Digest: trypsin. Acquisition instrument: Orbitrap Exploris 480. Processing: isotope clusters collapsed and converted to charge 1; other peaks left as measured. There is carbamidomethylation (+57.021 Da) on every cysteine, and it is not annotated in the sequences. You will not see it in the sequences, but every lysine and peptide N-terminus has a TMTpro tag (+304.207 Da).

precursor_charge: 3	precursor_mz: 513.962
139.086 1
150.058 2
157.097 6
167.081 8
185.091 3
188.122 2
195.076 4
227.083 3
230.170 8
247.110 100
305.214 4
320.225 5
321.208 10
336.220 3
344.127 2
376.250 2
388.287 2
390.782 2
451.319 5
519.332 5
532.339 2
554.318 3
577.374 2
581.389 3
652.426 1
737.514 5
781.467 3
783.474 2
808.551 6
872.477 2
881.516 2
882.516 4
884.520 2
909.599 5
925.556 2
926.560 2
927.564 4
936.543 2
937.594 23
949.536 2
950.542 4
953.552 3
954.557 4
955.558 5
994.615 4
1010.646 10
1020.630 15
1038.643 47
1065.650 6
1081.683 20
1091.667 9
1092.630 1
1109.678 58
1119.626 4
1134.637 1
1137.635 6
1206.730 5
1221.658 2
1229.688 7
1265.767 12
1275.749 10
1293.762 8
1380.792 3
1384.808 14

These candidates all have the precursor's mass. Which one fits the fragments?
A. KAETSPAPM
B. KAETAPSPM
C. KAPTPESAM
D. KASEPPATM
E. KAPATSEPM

B, which is KAETAPSPM. Matched b and y ion counts: 7 for A, 9 for B, 3 for C, 3 for D and 5 for E.

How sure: 99%
Peaks accounted for: 150.058 y1, 247.110 y2, 737.514 b1, 808.551 b2, 937.594 b3, 1038.643 b4, 1109.678 b5, 1206.730 b6, 1293.762 b7, 1020.630 b4-H2O, 1091.667 b5-H2O, 1275.749 b7-H2O, 909.599 a3, 1010.646 a4, 1081.683 a5, 1265.767 a7, 157.097 internal PS-CO, 167.081 internal PS-H2O, 185.091 internal PS, 305.214 cleaved tag